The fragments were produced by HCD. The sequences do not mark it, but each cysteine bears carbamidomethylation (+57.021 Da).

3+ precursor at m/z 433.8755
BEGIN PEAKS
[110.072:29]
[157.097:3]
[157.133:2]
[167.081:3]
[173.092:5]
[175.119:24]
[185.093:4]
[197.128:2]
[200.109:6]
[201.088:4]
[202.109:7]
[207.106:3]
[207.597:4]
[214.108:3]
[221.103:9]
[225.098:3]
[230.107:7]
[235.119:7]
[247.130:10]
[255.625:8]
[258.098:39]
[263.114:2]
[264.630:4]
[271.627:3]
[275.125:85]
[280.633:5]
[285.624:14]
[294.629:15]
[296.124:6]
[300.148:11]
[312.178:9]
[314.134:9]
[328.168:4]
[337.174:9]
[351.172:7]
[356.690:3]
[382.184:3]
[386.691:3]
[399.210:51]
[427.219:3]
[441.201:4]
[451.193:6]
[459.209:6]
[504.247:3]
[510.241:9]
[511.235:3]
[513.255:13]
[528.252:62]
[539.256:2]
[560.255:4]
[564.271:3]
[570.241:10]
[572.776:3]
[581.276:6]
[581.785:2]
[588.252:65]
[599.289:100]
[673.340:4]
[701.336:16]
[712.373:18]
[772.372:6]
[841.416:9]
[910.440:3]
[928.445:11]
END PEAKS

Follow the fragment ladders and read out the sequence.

The precursor ion (m/z 433.8755, charge 3+) has a neutral mass of 1298.605 Da.

Reading the y ions from the C-terminus, with water plus a proton (19.018) as the start:
y1 175.119: +156.101 = R
y2 312.178: +137.059 = H
y3 399.210: +87.032 = S
y4 528.252: +129.042 = E
y5 599.289: +71.037 = A
y6 712.373: +113.084 = L/I
y7 841.416: +129.043 = E
y8 928.445: +87.029 = S
Delta (MH+ - last y): 371.17 = a stretch of undetermined residues

Series: b; read from: N-terminus; start: a proton (1.007):
b2 275.125: +274.118 = tentatively H + H
b4 459.209: +184.084 = a gap, perhaps P + S
b5 588.252: +129.043 = E
b6 701.336: +113.084 = L/I
b7 772.372: +71.036 = A

The complement of y 928.445 lies 97.05 from b 275.125: P

Putting the steps together: [274.118]PSELAESHR. This is not a full sequence. Read L as L or I.

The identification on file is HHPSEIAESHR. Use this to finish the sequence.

274.118 Da is HH, whose residues add up to 274.118.
Calculated mass 1298.612 Da; observed 1298.605 Da.

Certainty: 99%
Annotation: 110.07 (Imm-H), 157.10 (int. PS-28), 167.08 (int. PS-18), 173.09 (int. AE-28), 175.12 (y1), 185.09 (int. PS), 200.11 (y3^2), 201.09 (int. AE), 221.10 (b4-18^2), 225.10 (int. SH), 230.11 (b4^2), 235.12 (int. HP), 247.13 (a2), 255.63 (y4-18^2), 264.63 (y4^2), 275.13 (b2), 285.62 (b5-18^2), 294.63 (b5^2), 296.12 (int. PSE-18), 300.15 (y5^2), 312.18 (y2), 314.13 (int. PSE), 351.17 (b6^2), 356.69 (y6^2), 382.18 (y3-17), 386.69 (b7^2), 399.21 (y3), 427.22 (int. PSEI), 441.20 (b4-18), 451.19 (int. HPSE), 459.21 (b4), 504.25 (y9-18^2), 510.24 (y4-18), 513.26 (y9^2), 528.25 (y4), 560.26 (a5), 570.24 (b5-18), 572.78 (y10-18^2), 581.28 (y5-18), 581.79 (y10^2), 588.25 (b5), 599.29 (y5), 673.34 (a6), 701.34 (b6), 712.37 (y6), 772.37 (b7), 841.42 (y7), 910.44 (y8-18), 928.45 (y8)